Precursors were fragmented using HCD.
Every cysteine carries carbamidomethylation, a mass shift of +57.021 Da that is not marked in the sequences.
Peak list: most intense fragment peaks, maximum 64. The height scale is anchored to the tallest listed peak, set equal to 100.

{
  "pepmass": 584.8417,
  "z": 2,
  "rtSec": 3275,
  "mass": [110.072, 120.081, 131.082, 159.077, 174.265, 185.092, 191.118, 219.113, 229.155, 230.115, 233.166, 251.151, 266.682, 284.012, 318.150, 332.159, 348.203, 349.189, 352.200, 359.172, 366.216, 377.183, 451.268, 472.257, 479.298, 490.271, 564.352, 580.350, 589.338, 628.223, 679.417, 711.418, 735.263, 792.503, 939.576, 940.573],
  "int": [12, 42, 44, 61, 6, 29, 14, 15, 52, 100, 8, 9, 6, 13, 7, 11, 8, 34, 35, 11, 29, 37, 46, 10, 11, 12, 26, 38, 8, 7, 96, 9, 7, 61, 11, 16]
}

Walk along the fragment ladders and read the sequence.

A neutral mass of 1167.669 Da follows from the precursor at m/z 584.8417 with charge 2+.

The y-ion series, read from the C-terminus, with a start of 19.018 (water plus a proton):
y2 229.155: +210.137 = a gap that may be L/I + P (this step gives no order)
y3 366.216: +137.061 = H
y4 479.298: +113.082 = L/I
y5 580.350: +101.052 = T
y6 679.417: +99.067 = V
y7 792.503: +113.086 = L/I
y8 939.576: +147.073 = F
Step from the last y ion to MH+: 229.10 = a gap that may be Q + T (this step gives no order)

b series, N-terminal end first, starting from the mass of a proton (1.007):
b2 159.077: +158.070 = a gap that may be A + S, or G + T (this step gives no order)
b3 230.115: +71.038 = A
b4 377.183: +147.068 = F
b5 490.271: +113.088 = L/I
b6 589.338: +99.067 = V

That gives [158.070]AFLVTLH[210.137]; these steps do not settle the rest. Each L may be isoleucine.

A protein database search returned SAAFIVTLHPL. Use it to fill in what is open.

158.070 = SA (calculated 158.069)
210.137 = PL (calculated 210.137)
Whole peptide: calculated 1167.665 Da, measured 1167.669.

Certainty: 0.99
What each peak is: 229.155 = y2, 366.216 = y3, 479.298 = y4, 580.350 = y5, 679.417 = y6, 792.503 = y7, 939.576 = y8, 159.077 = b2, 230.115 = b3, 377.183 = b4, 490.271 = b5, 589.338 = b6, 348.203 = y3-H2O, 359.172 = b4-H2O, 472.257 = b5-H2O, 131.082 = a2, 349.189 = a4, 191.118 = int AF-CO, 219.113 = int AF, 251.151 = int LH, 352.200 = int TLH, 451.268 = int VTLH, 110.072 = imm H, 120.081 = imm F